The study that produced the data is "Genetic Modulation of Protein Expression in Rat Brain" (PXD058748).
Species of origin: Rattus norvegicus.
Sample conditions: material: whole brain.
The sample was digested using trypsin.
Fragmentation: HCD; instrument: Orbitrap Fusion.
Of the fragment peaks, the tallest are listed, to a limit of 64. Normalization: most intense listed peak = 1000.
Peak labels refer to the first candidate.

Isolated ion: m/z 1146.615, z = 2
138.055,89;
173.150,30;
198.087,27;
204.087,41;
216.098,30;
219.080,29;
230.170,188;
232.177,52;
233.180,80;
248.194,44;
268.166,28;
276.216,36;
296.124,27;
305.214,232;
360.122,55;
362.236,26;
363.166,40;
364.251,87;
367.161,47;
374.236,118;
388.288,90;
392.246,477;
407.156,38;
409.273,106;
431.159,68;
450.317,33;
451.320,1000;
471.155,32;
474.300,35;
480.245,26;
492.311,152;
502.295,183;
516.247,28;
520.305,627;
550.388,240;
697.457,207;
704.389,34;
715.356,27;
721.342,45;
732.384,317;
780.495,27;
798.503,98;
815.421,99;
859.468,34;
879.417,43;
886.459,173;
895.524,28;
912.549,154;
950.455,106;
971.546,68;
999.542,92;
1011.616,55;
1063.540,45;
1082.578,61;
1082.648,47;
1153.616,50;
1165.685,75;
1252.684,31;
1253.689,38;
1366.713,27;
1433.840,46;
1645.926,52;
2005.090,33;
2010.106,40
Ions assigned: 451.320 is y1+ +K[+304.2071], 550.388 is y2+ +V, 697.457 is y3+ +F, 798.503 is y4+ +T, 912.549 is y5+ +N, 1011.616 is y6+ +V, 1082.648 is y7+ +A, 392.246 is b1+ +[+304.2071]-S, 520.305 is b2+ +Q, 732.384 is b4+ +PD, 879.417 is b5+ +M[+15.9949], 950.455 is b6+ +A, 1063.540 is b7+ +I, 780.495 is y4-H2O+, 895.524 is y5-NH3+, 1165.685 is y8-CH4SO+, 502.295 is b2-H2O+, 715.356 is b4-NH3+, 815.421 is b5-CH4SO+, 886.459 is b6-CH4SO+, 999.542 is b7-CH4SO+, 364.251 is a1+, 492.311 is a2+, 704.389 is a4+, 198.087 is int. NT-H2O, 216.098 is int. NT, 219.080 is int. M[+15.9949]A, 360.122 is int. PDM[+15.9949], 363.166 is int. NTF, 431.159 is int. PDM[+15.9949]A, 305.214 is cleaved tag
Match: [+304.2071]-SQPDM[+15.9949]AIM[+15.9949]AVNTFVK[+304.2071]
Probability correct: 99%
Molecular formula: C88[13C]14H168N20[15N]4O30S2 | Monoisotopic mass: 2291.2151 Da | Share of listed intensity explained: 74% | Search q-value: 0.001 | Protein match: AP-1 complex subunit beta-1 (Ap1b1, P52303) | Organism: Rattus norvegicus